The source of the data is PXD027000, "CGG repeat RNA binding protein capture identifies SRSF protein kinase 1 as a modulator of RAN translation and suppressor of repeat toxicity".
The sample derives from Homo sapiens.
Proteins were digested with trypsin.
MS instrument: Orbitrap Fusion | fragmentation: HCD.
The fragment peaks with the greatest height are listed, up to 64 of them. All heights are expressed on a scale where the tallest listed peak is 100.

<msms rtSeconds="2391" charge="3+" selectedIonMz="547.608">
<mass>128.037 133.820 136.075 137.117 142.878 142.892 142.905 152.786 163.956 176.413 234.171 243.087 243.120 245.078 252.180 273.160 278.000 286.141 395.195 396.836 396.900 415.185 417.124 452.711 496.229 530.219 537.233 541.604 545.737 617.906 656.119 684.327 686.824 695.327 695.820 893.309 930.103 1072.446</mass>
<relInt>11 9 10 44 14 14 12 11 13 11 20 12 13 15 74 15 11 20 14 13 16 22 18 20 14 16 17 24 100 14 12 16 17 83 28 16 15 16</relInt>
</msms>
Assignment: R(+10)PR(+10)DEDDADYK(+8)PK(+8)
ID confidence: 0.80
Fragment assignments: 252.180 is y2, 273.160 is b4^2+, 395.195 is b6^2+, 452.711 is b7^2+, 545.737 is b9^2+, 695.327 is b11^2+, 137.117 is y1-H2O, 234.171 is y2-H2O, 1072.446 is b9-H2O, 537.233 is b9-NH3^2+, 686.824 is b11-NH3^2+, 541.604 is prec-H2O^3+, 245.078 is DE internal, 136.075 is imm Y